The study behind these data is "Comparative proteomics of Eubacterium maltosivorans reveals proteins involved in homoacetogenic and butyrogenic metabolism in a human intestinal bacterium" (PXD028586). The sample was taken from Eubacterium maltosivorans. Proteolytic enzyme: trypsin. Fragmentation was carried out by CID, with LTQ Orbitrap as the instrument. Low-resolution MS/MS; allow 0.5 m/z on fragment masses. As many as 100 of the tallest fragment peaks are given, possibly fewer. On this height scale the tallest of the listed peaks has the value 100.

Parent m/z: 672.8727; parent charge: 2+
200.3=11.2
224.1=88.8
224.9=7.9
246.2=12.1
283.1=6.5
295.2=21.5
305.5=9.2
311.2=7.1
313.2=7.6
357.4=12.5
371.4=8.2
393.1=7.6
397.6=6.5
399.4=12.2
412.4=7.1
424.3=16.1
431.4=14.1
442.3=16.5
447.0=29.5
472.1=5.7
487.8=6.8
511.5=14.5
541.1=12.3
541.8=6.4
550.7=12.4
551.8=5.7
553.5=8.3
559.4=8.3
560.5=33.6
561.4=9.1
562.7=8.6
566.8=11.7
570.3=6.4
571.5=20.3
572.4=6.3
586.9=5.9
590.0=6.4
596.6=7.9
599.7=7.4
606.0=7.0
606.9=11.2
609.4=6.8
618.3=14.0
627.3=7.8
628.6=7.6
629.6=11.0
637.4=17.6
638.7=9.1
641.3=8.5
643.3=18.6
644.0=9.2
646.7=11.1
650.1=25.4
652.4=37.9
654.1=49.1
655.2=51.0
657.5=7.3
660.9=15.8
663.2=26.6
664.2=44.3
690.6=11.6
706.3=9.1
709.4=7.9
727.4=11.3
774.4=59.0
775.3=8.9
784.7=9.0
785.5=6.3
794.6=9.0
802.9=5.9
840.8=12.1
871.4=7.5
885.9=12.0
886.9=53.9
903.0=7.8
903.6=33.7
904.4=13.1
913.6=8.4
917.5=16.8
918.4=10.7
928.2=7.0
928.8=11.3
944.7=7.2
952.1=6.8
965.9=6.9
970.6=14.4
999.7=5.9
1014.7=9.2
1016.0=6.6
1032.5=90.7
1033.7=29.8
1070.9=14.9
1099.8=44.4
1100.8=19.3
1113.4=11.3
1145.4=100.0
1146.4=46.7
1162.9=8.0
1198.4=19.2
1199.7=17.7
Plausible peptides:
1. AKIEEVGGSVEVK: confident, 99%
Formula: C58H101N15O21
Matched intensity: 44%
Bonds covered: 10 of 12
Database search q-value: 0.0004
Protein: Large ribosomal subunit protein bL12 (rplL, A0A4V1GMH2)
Stretches of unproven order: V6-G7, G8-S9
Ion assignments: 200.3 = b2, 246.2 = y2, 295.2 = b3-H2O, 313.2 = b3, 424.3 = b4-H2O, 442.3 = b4, 571.5 = b5, 572.4 = b5 iso1, 618.3 = y6, 637.4 = y12²⁺, 652.4 = b6-H2O, 657.5 = y7-H2O, 664.2 = p-H2O²⁺, 709.4 = b7-H2O, 727.4 = b7, 774.4 = y8, 775.3 = y8 iso1, 871.4 = b9, 903.6 = y9, 904.4 = y9 iso1, 970.6 = b10, 1032.5 = y10, 1033.7 = y10 iso1, 1099.8 = b11, 1100.8 = b11 iso1, 1145.4 = y11, 1146.4 = y11 iso1, 1198.4 = b12